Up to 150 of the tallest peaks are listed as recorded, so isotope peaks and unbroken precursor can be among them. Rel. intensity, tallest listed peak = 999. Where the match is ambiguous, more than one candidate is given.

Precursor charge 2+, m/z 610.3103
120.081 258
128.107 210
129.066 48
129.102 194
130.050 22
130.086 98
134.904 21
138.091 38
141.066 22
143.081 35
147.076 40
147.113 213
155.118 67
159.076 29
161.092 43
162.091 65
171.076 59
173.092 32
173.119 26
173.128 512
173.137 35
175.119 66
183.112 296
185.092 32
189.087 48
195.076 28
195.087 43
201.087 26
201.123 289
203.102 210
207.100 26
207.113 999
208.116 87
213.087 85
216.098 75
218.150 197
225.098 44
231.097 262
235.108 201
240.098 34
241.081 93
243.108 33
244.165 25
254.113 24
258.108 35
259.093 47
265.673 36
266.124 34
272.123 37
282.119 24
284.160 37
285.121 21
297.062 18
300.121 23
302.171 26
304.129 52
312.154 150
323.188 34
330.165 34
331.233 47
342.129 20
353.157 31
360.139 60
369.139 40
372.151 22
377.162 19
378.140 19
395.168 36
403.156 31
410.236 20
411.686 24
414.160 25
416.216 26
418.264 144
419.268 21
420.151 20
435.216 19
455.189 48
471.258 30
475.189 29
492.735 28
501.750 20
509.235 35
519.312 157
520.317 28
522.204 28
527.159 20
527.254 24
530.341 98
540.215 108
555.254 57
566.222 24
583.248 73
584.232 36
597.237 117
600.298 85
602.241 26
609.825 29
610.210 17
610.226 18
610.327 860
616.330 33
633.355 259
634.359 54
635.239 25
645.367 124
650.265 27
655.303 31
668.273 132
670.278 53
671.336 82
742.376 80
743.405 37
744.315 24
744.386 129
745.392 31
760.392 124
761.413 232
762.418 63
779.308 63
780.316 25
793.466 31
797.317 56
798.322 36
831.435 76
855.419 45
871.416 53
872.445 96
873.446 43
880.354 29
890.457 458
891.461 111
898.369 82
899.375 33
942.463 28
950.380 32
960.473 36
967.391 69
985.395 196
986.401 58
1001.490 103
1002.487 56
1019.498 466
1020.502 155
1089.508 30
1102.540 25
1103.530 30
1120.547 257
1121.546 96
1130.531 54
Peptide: VTEEQNTSLAK
Chance of being right: 99%
Formula: C50H86N14O21; Calculated monoisotopic mass: 1218.6092 Da; Share of listed intensity explained: 48%; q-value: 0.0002; Source protein: Uncharacterized protein (AXG93_1862s1210, A0A176W837); Species: Marchantia polymorpha; Neutral mass: 1218.606 Da
What each peak is: y(1) = 147.113, y(2) = 218.150, y(3) = 331.233, y(4) = 418.264, y(5) = 519.312, y(6) = 633.355, y(7) = 761.413, y(8) = 890.457, y(9) = 1019.498, y(10) = 1120.547, b(2) = 201.123, b(3) = 330.165, y(1)-H2O = 129.102, y(1)-NH3 = 130.086, y(6)-NH3 = 616.330, y(7)-H2O = 743.405, y(7)-NH3 = 744.386, y(8)-H2O = 872.445, y(9)-H2O = 1001.490, y(10)-H2O = 1102.540, b(2)-H2O = 183.112, b(3)-H2O = 312.154, a(2) = 173.128, a(3) = 302.171, int. TS-CO = 161.092, int. TS-H2O = 171.076, int. TS = 189.087, int. TE-CO = 203.102, int. TE-H2O = 213.087, int. NT = 216.098, int. TE = 231.097, int. EQ-H2O = 240.098, int. EE-H2O = 241.081, int. QN = 243.108, int. EQ = 258.108, int. EE = 259.093, int. TEE-H2O = 342.129, int. TEE = 360.139, int. EQN = 372.151, int. NTSL = 416.216, y(4) isotope = 419.268, y(5) isotope = 520.317, y(6) isotope = 634.359, y(7)-NH3 isotope = 745.392, y(7) isotope = 762.418, y(8)-H2O isotope = 873.446, y(8) isotope = 891.461, y(9)-H2O isotope = 1002.487, y(9) isotope = 1020.502, y(10) isotope = 1121.546

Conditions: Organism of origin: Marchantia polymorpha. Digestion of the proteins employed trypsin. These are HCD spectra acquired on Orbitrap Exploris 480.